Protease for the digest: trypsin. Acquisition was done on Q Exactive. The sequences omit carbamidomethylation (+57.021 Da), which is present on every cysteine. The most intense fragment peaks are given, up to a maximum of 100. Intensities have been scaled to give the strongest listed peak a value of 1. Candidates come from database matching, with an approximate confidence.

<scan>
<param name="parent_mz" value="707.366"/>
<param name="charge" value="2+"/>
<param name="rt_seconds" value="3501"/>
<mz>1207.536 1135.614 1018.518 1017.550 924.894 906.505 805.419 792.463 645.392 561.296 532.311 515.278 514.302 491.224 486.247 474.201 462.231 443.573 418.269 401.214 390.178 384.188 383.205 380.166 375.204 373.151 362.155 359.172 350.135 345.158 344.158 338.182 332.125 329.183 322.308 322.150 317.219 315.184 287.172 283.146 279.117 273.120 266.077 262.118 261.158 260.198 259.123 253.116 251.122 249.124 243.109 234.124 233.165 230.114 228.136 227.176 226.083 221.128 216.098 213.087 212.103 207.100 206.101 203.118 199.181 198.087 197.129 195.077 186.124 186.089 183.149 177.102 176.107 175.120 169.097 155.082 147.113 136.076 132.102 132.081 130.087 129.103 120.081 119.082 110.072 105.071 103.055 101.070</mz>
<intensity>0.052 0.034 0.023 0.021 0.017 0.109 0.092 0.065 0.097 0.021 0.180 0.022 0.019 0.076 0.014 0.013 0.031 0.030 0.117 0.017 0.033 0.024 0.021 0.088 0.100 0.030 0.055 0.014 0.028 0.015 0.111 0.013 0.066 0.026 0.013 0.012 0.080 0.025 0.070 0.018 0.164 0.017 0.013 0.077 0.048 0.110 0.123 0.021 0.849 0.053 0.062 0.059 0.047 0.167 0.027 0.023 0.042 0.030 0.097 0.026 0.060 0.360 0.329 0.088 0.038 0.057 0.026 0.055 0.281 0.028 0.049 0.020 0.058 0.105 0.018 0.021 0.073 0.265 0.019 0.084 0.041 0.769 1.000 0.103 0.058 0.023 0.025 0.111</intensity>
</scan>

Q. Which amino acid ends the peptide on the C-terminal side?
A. Residue: leucine or isoleucine (L/I).

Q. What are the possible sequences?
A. {"MFTQNFLNTGKL": 0.99}

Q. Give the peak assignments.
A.
Q immonium: 101.070
F immonium: 120.081
y1: 132.102
a2: 251.122
y2: 260.198
internal NTG: 273.120
b2: 279.117
internal TGK: 287.172
y3: 317.219
internal LNT: 329.183
internal TQN: 344.158
b3-H2O: 362.155
internal NFL: 375.204
b3: 380.166
internal QNF: 390.178
internal NTGK: 401.214
y4: 418.269
internal FTQN: 491.224
y5-H2O: 514.302
y5-NH3: 515.278
y5: 532.311
y6: 645.392
y7: 792.463
y8: 906.505
y9-NH3: 1017.550
y10: 1135.614

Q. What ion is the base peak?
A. The peak at m/z 120.081 comes from F immonium, that is, the immonium ion of phenylalanine.

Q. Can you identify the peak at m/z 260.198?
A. m/z 260.198 is assigned as y2, that is, the last 2 residues (KL), charge 1+.

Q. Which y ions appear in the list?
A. y1, y2, y3, y4, y5, y6, y7, y8 and y10.